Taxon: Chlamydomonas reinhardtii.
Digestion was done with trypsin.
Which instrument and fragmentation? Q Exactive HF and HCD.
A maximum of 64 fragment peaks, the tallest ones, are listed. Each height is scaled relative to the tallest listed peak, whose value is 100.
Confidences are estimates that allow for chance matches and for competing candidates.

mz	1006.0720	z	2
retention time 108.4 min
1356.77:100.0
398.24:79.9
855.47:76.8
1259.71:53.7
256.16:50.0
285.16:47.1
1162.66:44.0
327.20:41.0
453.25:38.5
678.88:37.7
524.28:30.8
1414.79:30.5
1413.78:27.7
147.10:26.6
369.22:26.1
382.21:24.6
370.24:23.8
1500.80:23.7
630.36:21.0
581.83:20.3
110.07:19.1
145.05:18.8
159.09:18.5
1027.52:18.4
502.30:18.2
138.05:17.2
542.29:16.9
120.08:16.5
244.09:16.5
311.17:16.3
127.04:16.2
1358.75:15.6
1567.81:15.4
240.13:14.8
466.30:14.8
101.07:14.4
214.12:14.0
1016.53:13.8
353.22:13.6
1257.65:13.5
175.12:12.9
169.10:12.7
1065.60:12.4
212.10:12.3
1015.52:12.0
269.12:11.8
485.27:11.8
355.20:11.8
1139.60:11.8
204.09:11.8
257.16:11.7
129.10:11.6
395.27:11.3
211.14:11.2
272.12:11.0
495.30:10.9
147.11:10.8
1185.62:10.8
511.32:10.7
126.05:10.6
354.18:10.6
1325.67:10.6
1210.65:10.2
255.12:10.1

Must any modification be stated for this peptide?
None.

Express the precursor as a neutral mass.
2010.129 Da, obtained as 2 × (m/z − 1.00728).

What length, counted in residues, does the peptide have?
It has 20 residues.

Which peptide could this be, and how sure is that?
1) AAIAALSGPPPPLPQQQVQK	99%

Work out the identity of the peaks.
101.07 -> imm(Q); 129.10 -> y(1)-H2O; 147.11 -> y(1); 211.14 -> int(PL); 256.16 -> b(3); 257.16 -> y(2)-H2O; 327.20 -> b(4); 354.18 -> int(PQQ); 355.20 -> int(LSGP); 370.24 -> a(5); 398.24 -> b(5); 485.27 -> y(4)-NH3; 502.30 -> y(4); 511.32 -> b(6); 581.83 -> y(10)^2; 630.36 -> y(5); 678.88 -> y(12)^2; 855.47 -> y(7); 1065.60 -> y(9); 1162.66 -> y(10); 1259.71 -> y(11); 1356.77 -> y(12); 1413.78 -> y(13); 1414.79 -> y(13) iso1; 1500.80 -> y(14)